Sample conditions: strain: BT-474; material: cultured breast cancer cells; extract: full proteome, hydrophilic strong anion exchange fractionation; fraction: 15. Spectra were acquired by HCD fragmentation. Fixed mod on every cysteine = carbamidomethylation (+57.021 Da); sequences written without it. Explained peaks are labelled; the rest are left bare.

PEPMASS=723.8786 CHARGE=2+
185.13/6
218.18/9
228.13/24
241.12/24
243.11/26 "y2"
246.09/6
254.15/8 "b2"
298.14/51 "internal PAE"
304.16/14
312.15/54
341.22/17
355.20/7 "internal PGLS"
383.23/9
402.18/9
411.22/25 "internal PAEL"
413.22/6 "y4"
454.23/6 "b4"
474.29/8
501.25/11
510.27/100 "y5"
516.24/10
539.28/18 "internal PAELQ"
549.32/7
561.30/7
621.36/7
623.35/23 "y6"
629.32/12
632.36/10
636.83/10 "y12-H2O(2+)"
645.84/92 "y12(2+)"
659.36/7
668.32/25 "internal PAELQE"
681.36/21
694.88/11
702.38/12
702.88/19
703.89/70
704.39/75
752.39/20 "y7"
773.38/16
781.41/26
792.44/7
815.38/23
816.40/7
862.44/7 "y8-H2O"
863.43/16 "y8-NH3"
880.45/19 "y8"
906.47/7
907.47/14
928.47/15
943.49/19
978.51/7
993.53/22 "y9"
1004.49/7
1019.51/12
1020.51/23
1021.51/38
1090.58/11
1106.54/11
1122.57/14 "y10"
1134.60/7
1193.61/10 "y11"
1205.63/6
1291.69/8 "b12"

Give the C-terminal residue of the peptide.
That is histidine (H).

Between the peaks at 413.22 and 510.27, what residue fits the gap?
It works out to 97.05, which fits proline (P) (residue mass 97.05).

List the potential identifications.
(+43.01)-LPAELQELPGLSH (99%)